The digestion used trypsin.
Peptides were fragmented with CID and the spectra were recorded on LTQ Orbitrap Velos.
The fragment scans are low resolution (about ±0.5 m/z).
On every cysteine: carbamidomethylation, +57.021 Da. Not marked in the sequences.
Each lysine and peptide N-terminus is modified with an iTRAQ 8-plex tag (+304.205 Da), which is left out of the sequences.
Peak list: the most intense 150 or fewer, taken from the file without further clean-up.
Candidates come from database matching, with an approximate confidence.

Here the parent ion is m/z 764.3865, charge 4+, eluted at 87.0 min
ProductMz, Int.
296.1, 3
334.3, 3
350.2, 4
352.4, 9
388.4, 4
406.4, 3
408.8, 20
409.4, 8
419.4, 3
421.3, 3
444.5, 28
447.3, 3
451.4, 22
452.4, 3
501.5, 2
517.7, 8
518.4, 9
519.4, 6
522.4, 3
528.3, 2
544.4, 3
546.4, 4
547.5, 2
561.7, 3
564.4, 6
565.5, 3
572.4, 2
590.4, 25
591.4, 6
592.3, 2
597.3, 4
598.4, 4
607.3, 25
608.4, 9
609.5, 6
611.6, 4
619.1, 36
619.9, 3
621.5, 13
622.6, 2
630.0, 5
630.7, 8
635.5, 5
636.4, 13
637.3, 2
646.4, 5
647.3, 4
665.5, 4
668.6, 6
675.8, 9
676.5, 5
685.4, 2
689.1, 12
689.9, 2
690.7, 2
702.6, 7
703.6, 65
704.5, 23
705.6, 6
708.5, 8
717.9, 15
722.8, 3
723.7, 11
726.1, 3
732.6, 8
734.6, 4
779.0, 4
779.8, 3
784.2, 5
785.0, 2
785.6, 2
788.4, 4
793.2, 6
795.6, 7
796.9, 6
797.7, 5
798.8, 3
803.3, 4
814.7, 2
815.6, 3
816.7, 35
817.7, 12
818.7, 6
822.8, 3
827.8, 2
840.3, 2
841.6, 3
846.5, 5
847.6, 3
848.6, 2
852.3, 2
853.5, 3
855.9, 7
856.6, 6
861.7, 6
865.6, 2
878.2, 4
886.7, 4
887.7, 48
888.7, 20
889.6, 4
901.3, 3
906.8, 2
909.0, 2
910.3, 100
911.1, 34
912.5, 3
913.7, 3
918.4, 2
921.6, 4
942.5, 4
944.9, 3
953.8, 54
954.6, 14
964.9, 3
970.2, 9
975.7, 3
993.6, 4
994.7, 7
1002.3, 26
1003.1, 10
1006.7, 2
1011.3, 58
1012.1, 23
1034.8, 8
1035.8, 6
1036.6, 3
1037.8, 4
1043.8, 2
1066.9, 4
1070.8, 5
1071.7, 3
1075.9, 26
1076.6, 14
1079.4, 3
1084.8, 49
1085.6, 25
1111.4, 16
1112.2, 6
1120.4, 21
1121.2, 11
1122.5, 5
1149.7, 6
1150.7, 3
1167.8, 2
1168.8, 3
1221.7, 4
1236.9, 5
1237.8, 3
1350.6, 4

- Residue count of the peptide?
  Residue count: 24.

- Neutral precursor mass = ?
  The calculation (m/z − 1.00728) × 4 returns 3053.517 Da.

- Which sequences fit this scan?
  1) TLALLAFDSPEESPFGDLLHM[Oxidation]M[Oxidation]QR (near certain, 99%)

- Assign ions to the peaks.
  - 352.4: b4 2+
- 406.4: b1
- 444.5: b6 2+
- 501.5: b2-H2O
- 590.4: b3
- 591.4: b3 isotope
- 597.3: y4
- 607.3: y15 3+
- 619.1: b9 2+
- 636.4: y16 3+
- 689.1: y11 2+
- 703.6: b4
- 704.5: b4 isotope
- 723.7: y18 3+ or y12-H2O 2+
- 732.6: y12 2+
- 816.7: b5
- 817.7: b5 isotope
- 887.7: b6
- 910.3: y15 2+
- 953.8: y16 2+
- 1002.3: y17-H2O 2+
- 1011.3: y17 2+
- 1034.8: b7
- 1035.8: b7 isotope
- 1084.8: y18 2+
- 1120.4: y19 2+
- 1149.7: b8
- 1150.7: b8 isotope